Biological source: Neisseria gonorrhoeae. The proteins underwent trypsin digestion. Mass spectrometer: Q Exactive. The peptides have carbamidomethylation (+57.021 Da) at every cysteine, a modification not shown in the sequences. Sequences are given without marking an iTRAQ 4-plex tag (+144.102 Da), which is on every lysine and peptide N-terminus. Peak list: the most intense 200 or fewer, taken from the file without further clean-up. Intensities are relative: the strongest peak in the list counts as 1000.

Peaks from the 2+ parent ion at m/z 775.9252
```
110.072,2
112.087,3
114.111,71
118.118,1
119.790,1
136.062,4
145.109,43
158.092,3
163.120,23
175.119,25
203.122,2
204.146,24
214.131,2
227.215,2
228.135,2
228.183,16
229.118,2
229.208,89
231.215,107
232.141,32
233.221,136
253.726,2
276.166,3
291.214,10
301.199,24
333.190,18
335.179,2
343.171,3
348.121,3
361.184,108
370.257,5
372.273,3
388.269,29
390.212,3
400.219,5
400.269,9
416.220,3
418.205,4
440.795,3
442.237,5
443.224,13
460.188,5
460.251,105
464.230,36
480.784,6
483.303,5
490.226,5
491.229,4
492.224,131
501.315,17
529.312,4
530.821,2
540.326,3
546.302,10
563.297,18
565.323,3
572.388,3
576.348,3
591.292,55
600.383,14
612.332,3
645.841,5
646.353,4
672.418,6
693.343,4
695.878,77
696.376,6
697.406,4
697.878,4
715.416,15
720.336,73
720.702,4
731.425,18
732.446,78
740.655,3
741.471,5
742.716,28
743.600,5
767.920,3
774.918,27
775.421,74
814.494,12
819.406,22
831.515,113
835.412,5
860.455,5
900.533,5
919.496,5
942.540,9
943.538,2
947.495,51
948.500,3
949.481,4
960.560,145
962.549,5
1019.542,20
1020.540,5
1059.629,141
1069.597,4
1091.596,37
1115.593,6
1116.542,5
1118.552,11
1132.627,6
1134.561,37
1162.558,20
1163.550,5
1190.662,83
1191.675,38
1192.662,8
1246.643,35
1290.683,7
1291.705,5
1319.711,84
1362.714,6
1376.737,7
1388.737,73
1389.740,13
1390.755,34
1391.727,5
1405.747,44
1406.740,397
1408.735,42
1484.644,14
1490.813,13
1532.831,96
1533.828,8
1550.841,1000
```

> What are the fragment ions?
175.119: y1 +R | 276.166: y2 +T | 460.251: y4 +PS | 732.446: y5 +K | 831.515: y6 +V | 960.560: y7 +E | 480.784: y7^2 | 1059.629: y8 +V | 1190.662: y9 +M | 1319.711: y10 +E | 232.141: b1 +S | 361.184: b2 +E | 492.224: b3 +M | 591.292: b4 +V | 720.336: b5 +E | 819.406: b6 +V | 1091.596: b7 +K | 546.302: b7^2 | 1376.737: b10 +PST | 158.092: y1-NH3 | 442.237: y4-H2O | 443.224: y4-NH3 | 715.416: y5-NH3 | 814.494: y6-NH3 | 942.540: y7-H2O | 343.171: b2-H2O | 204.146: a1 | 333.190: a2 | 464.230: a3 | 563.297: a4 | 1550.841: precursor | 483.303: EVK-H2O internal | 501.315: EVK internal | 600.383: VEVK internal | 112.087: imm. R-NH3 | 145.109: whole tag | 114.111: tag reporter | 943.538: y7-H2O 13C | 1191.675: y9 13C

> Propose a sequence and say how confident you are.
SEMVEVKPSTR, very strong

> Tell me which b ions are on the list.
b1, b2, b3, b4, b5, b6, b7 and b10.

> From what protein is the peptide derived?
Probable ATP-binding protein YbiT (NGO_0764, Q5F8K8), residues 294 to 304.

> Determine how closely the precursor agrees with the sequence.
The deviation from the calculated m/z of 775.9262 is -1.2 ppm.